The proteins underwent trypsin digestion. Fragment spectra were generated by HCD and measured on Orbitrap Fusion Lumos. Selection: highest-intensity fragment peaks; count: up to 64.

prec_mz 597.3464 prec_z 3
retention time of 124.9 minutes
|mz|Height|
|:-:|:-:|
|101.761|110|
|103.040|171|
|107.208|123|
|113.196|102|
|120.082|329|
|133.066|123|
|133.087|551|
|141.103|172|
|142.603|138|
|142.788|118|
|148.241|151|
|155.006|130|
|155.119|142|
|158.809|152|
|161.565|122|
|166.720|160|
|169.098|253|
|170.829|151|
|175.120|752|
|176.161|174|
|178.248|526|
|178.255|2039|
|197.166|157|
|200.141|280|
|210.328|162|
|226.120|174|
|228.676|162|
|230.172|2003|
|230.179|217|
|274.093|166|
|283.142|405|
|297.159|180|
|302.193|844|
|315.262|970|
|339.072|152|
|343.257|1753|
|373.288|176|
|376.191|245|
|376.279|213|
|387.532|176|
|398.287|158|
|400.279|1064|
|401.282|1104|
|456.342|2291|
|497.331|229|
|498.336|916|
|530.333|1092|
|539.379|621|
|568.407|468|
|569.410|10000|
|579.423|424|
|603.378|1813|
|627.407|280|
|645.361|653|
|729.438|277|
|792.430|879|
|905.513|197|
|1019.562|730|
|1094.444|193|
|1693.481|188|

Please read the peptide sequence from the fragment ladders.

The 3+ precursor at m/z 597.3464 corresponds to a neutral mass of 1789.017 Da.

y series from the C-terminal end, starting value H2O + H+ (19.018):
y1 175.120: +156.102 = R
y(n) 530.333: +355.213 = a stretch that the mass alone does not identify
y(n) 645.361: +115.028 = D
y(n) 792.430: +147.069 = F
y(n) 905.513: +113.083 = L/I
y(n) 1019.562: +114.049 = N
Last y -> MH+ (whole peptide): 770.46 = a stretch that the mass alone does not identify

Starting from a proton (1.007), the b series reads from the N-terminus:
b1 343.257: +342.250 = L/I with the terminal +229.16
b2 456.342: +113.085 = L/I
b3 603.378: +147.036 = M(+15.99)

Across the two ladders, b 603.378 to the complement of y 1019.562: 168.09 = a gap that may be A + P (this step gives no order)

That gives [TMT6plex]-LLM[Oxidation](168.09 Da)NLFD(355.213 Da)R; these steps do not settle the rest. Leu and Ile weigh the same, so both are written L.

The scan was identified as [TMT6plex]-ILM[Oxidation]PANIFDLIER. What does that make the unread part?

168.09 Da is PA, whose residues add up to 168.090.
355.213 Da is LIE, whose residues add up to 355.211.
The whole peptide comes to 1789.001 Da, against 1789.017 measured.

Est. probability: 99%
Fragment assignments: Imm-F = 120.082, y1 = 175.120, cleaved tag = 230.172, int(PAN) = 283.142, a1 = 315.262, b1 = 343.257, int(IFD) = 376.191, b2 = 456.342, y4 = 530.333, b3-CH4SO = 539.379, b3 = 603.378, y5 = 645.361, y6 = 792.430, y7 = 905.513, y8 = 1019.562